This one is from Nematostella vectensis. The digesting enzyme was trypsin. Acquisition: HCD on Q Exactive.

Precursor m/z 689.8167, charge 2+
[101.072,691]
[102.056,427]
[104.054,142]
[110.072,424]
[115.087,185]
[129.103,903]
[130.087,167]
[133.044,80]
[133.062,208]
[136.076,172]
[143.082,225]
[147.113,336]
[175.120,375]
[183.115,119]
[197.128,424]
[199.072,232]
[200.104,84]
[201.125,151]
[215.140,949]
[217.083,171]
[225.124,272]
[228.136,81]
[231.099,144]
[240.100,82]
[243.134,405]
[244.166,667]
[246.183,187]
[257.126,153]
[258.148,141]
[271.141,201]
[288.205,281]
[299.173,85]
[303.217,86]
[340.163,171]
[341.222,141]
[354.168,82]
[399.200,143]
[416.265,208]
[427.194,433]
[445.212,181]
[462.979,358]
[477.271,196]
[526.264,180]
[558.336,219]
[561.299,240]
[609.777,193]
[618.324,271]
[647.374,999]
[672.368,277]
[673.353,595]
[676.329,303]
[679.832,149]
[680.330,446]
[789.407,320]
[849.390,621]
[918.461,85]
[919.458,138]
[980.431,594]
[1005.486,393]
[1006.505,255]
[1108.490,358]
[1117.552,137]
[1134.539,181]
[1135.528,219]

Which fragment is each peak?
- y1 +R, 175.120
- y3 +LQ, 416.265
- y5 +SD, 618.324
- y7 +C(cam)A, 849.390
- y8 +M, 980.431
- y9 +Q, 1108.490
- b2 +AA, 143.082
- b3 +Q, 271.141
- b4 +Q, 399.200
- y10-H2O++, 609.777
- a2, 115.087
- immonium Q, 101.072
- immonium M, 104.054
- immonium C(cam), 133.044

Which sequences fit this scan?
AAQQMC(cam)ASDLQR
Match confidence: firm, 99%
Other candidates: none close